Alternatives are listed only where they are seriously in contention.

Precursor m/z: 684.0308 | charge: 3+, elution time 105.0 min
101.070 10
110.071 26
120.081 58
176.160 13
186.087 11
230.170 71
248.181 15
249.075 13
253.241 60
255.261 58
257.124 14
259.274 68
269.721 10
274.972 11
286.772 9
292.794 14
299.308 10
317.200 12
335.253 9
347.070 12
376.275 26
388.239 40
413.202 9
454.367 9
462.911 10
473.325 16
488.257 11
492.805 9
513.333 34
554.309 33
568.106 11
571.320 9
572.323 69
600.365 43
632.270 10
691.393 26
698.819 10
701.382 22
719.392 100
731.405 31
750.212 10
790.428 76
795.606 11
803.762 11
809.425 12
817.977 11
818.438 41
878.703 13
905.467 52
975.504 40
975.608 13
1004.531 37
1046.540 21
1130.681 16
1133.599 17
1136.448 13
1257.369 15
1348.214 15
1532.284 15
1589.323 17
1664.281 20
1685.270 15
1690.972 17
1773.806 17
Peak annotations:
- 101.07: Q immonium
- 110.07: H immonium
- 120.08: F immonium
- 186.09: int. QG
- 230.17: intact tag
- 257.12: int. AQG
- 317.20: b1
- 376.28: y1
- 388.24: b2
- 513.33: y2
- 554.31: b4-H2O
- 572.32: b4
- 600.37: y3
- 691.39: a5
- 701.38: b5-H2O
- 719.39: b5
- 731.41: y4
- 790.43: b6
- 818.44: y5
- 905.47: y6
- 975.50: b8
- 1004.53: y7
- 1046.54: b9
Leading candidate: [TMT6plex]-SAPSFAQGAVSSMSHK[TMT6plex] 0.99
Formula: C83[13C]8H146N22[15N]2O27S; Calculated monoisotopic mass: 2049.0719 Da; Error: -0.7 ppm; Matched intensity: 57%; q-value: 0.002; From protein: Uncharacterized protein (MGAL_10B077567, A0A8B6HIW0); Residues: 54-69; Organism: Mytilus galloprovincialis; Specificity: one end was not made by the enzyme; Residues the ladder does not order: P3-S4, Q7-G8

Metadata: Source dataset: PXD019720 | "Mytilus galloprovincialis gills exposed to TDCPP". The analysed material came from Mytilus galloprovincialis. The sample: run type: fraction series; material: gills; mixed conditions: control, solvent control (acetone) and TDCPP 10 µg/L at 7 and 28 days; extract: high pH reversed-phase peptide fraction; fraction: fraction 8. The proteins underwent trypsin digestion. Acquisition instrument: LTQ Orbitrap Elite.